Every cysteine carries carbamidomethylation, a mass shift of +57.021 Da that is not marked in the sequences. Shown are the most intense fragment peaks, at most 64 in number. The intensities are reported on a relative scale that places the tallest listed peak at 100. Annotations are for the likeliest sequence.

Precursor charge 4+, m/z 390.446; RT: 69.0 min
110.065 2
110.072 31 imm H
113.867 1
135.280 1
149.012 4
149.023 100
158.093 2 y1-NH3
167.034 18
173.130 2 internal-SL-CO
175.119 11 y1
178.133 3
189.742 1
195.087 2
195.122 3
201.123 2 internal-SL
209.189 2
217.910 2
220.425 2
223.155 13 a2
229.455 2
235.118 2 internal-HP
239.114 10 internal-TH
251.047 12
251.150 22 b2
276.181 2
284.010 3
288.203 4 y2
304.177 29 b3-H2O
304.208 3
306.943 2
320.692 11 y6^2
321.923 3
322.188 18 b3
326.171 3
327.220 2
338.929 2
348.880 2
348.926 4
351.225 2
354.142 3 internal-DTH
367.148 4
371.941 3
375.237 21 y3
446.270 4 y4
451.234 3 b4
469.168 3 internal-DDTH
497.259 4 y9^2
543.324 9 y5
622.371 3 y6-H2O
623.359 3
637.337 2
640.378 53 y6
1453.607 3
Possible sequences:
  HLAEDDTHPPASLR (confidence 99%)
Share of listed intensity explained: 57%
Source protein: Mucosal addressin cell adhesion molecule 1 (MADCAM1, Q13477)
Protein's organism: Homo sapiens
Precursor neutral mass: 1557.755 Da
Order not fixed by the main ion series: H1-L2, D6-H8

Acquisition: The sample comes from Homo sapiens. Cleavage enzyme: trypsin. These are HCD spectra.